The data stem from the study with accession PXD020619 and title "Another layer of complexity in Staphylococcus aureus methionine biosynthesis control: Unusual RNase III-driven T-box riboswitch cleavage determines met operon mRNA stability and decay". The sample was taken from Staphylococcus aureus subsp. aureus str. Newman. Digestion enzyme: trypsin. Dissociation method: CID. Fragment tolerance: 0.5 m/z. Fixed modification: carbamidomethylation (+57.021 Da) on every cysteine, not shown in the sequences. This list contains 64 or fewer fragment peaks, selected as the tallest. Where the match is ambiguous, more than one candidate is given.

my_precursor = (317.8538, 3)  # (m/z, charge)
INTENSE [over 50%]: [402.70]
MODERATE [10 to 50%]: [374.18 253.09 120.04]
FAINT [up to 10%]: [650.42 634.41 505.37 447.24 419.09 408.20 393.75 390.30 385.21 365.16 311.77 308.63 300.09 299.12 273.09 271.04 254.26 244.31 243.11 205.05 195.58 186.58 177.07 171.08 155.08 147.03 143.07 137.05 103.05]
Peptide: FGLEDK[Label:13C(6)15N(2)]VK[Label:13C(6)15N(2)] (0.99)
Modifications: a heavy SILAC label on K6 and a heavy SILAC label on K8 | Elemental formula: C31[13C]12H70N6[15N]4O13 | Monoisotopic mass: 950.5408 Da | Error: -1.3 ppm | Explained intensity: 79% | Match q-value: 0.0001 | Order not shown by the fragments: D5-K8
Marked peaks: 402.70 [y7^2] | 253.09 [y4^2] | 374.18 [y6^2] | 120.04 [imm(F)] | 634.41 [y5] | 205.05 [b2] | 447.24 [b4] | 393.75 [y7-H2O^2] | 505.37 [y4] | 137.05 [y1-H2O]